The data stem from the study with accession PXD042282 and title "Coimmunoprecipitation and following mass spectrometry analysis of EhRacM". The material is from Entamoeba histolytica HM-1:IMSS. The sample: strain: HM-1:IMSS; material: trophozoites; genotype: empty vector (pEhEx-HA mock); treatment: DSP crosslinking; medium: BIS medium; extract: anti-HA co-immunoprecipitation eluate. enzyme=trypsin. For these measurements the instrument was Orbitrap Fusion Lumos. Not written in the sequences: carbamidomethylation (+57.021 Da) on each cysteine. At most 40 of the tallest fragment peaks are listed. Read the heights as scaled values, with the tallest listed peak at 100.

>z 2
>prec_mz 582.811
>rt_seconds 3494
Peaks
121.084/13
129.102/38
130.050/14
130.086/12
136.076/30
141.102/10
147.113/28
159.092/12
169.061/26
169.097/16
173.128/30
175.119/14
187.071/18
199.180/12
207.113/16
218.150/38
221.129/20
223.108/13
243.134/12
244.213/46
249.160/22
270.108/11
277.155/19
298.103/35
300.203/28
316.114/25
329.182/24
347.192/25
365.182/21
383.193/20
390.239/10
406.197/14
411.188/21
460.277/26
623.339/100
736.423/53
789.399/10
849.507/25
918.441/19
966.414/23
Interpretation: EGELIYIEAK
Conf.: 99%
Formula: C53H85N11O18; Share of listed intensity explained: 63%; Bonds covered: 8 of 9; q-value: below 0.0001; Protein match: Long-chain-fatty-acid--CoA ligase, putative (EHI_029050, C4M4W9); Residues: 16-25; Order not shown by the fragments: E1-G2
What each peak is: {"y1": 147.113, "y2": 218.150, "y3": 347.192, "y4": 460.277, "y5": 623.339, "y6": 736.423, "y7": 849.507, "b2": 187.071, "b3": 316.114, "y1-H2O": 129.102, "y1-NH3": 130.086, "y3-H2O": 329.182, "b2-H2O": 169.061, "b3-H2O": 298.103, "b4-H2O": 411.188, "int(EL)": 243.134, "int(IY-CO)": 249.160, "int(IY)": 277.155, "int(LIY)": 390.239, "int(YIE)": 406.197, "Imm-Y": 136.076}